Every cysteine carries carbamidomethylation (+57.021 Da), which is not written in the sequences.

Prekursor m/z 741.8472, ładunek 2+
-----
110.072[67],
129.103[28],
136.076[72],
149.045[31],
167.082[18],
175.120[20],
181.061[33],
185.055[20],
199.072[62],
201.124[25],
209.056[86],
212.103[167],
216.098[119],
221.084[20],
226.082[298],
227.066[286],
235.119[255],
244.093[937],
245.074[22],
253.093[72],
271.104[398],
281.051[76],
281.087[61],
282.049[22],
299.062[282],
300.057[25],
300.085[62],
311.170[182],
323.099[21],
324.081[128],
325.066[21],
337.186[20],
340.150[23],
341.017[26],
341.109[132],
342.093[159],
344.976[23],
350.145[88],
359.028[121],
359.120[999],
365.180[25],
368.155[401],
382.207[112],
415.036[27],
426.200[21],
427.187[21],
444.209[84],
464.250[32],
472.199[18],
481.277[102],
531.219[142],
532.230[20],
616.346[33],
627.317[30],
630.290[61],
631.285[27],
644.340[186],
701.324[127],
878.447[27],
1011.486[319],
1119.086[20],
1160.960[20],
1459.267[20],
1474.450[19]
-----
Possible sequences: {"NEDIPNVAVYPHN[Deamidated]": 0.99}
Modifications: deamidation on N13; Theoretical neutral mass: 1481.6787 Da; Precursor error: +0.8 ppm; Matched intensity: 78%; Bond coverage: 8 of 12; Measured neutral mass: 1481.680 Da; Residues whose order the peaks leave open: N1-E2, P5-V7, H12-N13
Peak annotations:
y2 271.10
y3 368.16
y4 531.22
y5 630.29
y6 701.32
y9 1011.49
b2 244.09
b3 359.12
b4 472.20
y2-H2O 253.09
y3-H2O 350.15
b2-H2O 226.08
b2-NH3 227.07
b3-H2O 341.11
b3-NH3 342.09
a2 216.10
a4 444.21
PN internal 212.10
PH internal 235.12
ED internal 245.07
PNV internal 311.17
PNVA internal 382.21
PNVAV internal 481.28
PNVAVY internal 644.34
H immonium 110.07
Y immonium 136.08

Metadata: The biological material was derived from Homo sapiens. Fragmentation was carried out by HCD.